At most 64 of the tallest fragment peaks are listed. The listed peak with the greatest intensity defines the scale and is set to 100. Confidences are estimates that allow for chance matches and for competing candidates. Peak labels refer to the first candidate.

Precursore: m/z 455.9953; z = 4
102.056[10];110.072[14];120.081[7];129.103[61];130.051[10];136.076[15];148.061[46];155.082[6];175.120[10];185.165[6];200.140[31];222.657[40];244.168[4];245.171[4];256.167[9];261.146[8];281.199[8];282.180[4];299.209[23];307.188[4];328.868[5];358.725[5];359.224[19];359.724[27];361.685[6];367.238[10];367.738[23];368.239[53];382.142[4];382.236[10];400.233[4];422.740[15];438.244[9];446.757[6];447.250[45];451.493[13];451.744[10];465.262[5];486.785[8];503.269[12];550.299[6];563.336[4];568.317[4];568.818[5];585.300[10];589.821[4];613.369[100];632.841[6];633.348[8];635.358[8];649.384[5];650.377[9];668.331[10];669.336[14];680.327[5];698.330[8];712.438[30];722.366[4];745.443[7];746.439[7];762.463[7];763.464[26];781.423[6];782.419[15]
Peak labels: a1 at 102.06; immonium Y at 136.08; y1 at 175.12; y3++ at 222.66; y7++ at 422.74; precursor-H2O++++ at 451.49; precursor-H2O++++ 13C at 451.74; y8++ at 486.79; y12+++ at 503.27; y9++ at 568.32; y9++ 13C at 568.82; y10++ at 632.84; y10++ 13C at 633.35; b6-H2O at 668.33; b12-H2O++ at 680.33
Top hit: EAIDKEYKVEGDLRR
Assignment confidence: very high, 99%
Modified residues: none | Mass error: +5.1 ppm | Intensity explained: 19% | Bonds covered: 7 of 14 | Precursor neutral mass: 1819.952 Da | Order taken from the database: E1-I3, D4-K5, V9-D12, L13-R14

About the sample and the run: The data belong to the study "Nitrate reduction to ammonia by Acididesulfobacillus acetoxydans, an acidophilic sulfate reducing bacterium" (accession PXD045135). Organism: Acididesulfobacillus acetoxydans. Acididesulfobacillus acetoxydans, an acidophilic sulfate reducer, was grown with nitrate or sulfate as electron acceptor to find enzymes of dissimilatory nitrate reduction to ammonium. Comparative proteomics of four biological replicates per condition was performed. Experimental condition: strain: DSM 29876; material: cells; medium: anoxic basal medium with glycerol and yeast extract; time: mid-exponential phase; treatment: sulfate as electron acceptor (20 mM sulfate). The protease here was trypsin. The measurements used Orbitrap Exploris 480 as the mass spectrometer and HCD for fragmentation.